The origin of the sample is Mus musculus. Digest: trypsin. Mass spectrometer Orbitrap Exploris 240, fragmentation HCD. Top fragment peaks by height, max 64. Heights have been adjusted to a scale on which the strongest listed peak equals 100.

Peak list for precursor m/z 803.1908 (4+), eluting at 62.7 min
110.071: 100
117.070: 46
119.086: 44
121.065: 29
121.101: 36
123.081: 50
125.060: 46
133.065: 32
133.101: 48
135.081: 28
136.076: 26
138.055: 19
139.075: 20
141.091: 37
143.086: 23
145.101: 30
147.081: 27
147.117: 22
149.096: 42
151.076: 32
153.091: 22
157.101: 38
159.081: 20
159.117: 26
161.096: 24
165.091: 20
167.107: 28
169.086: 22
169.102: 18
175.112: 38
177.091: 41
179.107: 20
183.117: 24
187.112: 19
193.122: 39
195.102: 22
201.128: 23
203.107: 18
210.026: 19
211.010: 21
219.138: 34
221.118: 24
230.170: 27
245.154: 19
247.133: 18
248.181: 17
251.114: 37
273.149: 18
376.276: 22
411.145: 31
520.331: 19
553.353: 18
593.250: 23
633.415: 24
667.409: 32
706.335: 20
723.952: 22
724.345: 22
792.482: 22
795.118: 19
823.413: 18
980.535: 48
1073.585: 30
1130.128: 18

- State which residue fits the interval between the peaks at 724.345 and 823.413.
  gap=99.068; residue=valine (V); residue mass=99.068

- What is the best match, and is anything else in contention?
  (ac)-AHC(cam)VTLVQLSVSC(cam)EHLIDK(tmt)DIGSK(tmt) (prob. 99%)

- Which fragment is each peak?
  376.276 [y1] | 520.331 [y3] | 633.415 [y4] | 553.353 [y6^2] | 667.409 [y8^2] | 723.952 [y9^2] | 792.482 [y10^2] | 980.535 [y13^2] | 1073.585 [y15^2] | 1130.128 [y16^2] | 251.114 [b2] | 411.145 [b3] | 724.345 [b6] | 823.413 [b7] | 593.250 [b5-18] | 706.335 [b6-18] | 110.071 [Imm-H] | 230.170 [intact tag]